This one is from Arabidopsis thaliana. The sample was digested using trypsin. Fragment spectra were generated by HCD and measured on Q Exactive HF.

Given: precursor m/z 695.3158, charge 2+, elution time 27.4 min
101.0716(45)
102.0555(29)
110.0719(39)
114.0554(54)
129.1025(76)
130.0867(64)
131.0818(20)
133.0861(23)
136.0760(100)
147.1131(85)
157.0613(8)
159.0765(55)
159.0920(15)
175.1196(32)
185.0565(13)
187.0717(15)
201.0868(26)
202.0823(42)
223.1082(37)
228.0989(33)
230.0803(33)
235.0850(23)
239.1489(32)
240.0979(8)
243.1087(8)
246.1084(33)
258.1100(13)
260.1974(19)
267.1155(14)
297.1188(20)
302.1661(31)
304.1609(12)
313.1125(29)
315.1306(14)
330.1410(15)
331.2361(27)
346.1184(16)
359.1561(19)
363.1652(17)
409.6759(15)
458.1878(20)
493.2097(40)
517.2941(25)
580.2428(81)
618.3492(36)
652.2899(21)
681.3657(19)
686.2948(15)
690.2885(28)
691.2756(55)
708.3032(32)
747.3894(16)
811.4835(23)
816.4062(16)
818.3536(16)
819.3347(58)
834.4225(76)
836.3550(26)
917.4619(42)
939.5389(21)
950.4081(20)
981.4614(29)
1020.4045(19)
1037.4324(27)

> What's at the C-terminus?
Lysine, K.

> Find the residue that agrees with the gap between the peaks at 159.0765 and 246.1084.
The separation is 87.0319, consistent with serine (S) at residue mass 87.0320.

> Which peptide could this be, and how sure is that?
TGSYM[Oxidation]SETGEAIK
Conf.: confident

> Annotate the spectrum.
{"136.0760": "Y immonium", "147.1131": "y1", "834.4225": "y8", "129.1025": "y1-H2O", "130.0867": "y1-NH3", "159.0765": "b2", "917.4619": "y9-CH4SO", "618.3492": "y6", "228.0989": "b3-H2O", "246.1084": "b3", "981.4614": "y9", "102.0555": "E immonium", "331.2361": "y3", "517.2941": "y5", "131.0818": "a2", "260.1974": "y2", "359.1561": "int TGEA", "747.3894": "y7", "816.4062": "y8-H2O", "258.1100": "int GEA", "240.0979": "int GEA-H2O"}

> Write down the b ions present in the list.
b2 and b3.

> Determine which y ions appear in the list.
y1, y2, y3, y5, y6, y7, y8 and y9.